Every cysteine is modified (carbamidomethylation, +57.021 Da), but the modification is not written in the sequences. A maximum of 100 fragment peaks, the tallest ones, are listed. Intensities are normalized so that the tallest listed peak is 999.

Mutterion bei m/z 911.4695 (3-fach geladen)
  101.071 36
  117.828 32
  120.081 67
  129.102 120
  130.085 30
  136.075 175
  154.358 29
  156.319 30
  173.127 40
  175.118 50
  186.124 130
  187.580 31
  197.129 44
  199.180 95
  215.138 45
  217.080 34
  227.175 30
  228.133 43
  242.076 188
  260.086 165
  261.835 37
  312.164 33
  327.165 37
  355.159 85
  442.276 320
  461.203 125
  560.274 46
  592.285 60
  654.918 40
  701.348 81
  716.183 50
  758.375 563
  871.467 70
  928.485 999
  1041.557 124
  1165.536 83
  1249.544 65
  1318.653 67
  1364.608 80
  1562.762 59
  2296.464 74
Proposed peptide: N[Deamidated]GSITASSGKPFTDVVQIGIGGSDLGPR at M+1 [0.90]
Modifications: deamidation on N1 | Chemical formula: C117H191N33O42 | Bonds covered: 10 of 27 | Protein match: Glucose-6-phosphate isomerase (pgi, A0AA87TEM5) | Order not shown by the fragments: N1-S3, I4-D14, G22-D24, L25-P27
Peak annotations: Q immonium at 101.071, F immonium at 120.081, y1 at 175.118, internal GK at 186.124, internal IT-H2O at 197.129, internal IT at 215.138, internal TD at 217.080, internal VQ at 228.133, b3-H2O at 242.076, b3 at 260.086, y3-NH3 at 312.164, b4-H2O at 355.159, y4 at 442.276, internal PFTD at 461.203, y7 at 701.348, y8 at 758.375, y9 at 871.467, y10 at 928.485, y11 at 1041.557, b14 at 1364.608, b16 at 1562.762

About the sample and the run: Conditions of this sample: material: cell pellet. The peptides come from proteins digested with trypsin. These spectra were measured on Q Exactive.